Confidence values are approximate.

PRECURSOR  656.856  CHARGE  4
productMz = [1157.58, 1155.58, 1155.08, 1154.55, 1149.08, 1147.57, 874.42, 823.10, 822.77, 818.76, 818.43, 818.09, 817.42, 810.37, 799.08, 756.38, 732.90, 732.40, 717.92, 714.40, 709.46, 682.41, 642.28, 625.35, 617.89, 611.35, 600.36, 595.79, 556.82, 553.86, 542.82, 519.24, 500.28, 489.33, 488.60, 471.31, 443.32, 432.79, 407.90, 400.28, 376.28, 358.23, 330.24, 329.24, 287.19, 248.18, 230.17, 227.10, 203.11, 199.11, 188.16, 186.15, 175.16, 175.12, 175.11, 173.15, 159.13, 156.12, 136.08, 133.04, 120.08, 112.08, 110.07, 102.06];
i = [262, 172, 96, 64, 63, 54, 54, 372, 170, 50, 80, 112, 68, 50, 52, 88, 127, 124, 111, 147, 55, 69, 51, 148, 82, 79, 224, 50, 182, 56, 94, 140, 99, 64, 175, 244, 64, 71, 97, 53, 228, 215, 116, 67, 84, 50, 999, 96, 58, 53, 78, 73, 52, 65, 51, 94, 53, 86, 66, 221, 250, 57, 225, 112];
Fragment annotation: y1 (376.28); y3^2 (432.79); y4^2 (489.33); y5^2 (553.86); y6^2 (617.89); y7^2 (682.41); y8^2 (717.92); b1 (287.19); b2 (358.23); b3 (471.31); b4 (600.36); b5 (714.40); b6 (874.42); b8^2 (595.79); a2 (330.24); a3 (443.32); Imm-E (102.06); Imm-C(cam) (133.04); intact tag (230.17)
Best hit: [+229.1629]-GAIENC[+57.0215]C[+57.0215]RAEQEIMK[+229.1629]K[+229.1629], near certain
Formula: C101[13C]12H193N28[15N]3O33S3
Monoisotopic mass: 2623.3853 Da
Bonds covered: 13 of 15
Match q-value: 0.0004
From protein: Insulin-like growth factor 2 mRNA-binding protein 1 (Igf2bp1, O88477)

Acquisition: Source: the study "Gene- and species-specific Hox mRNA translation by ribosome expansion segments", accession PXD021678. Sample: Mus musculus. Sample conditions: strain: C3H/10T1/2; material: cell lysate; extract: 4xS1m aptamer RNA pulldown, RNase A eluate. Digested with trypsin. Recorded with HCD fragmentation (instrument: LTQ Orbitrap Elite).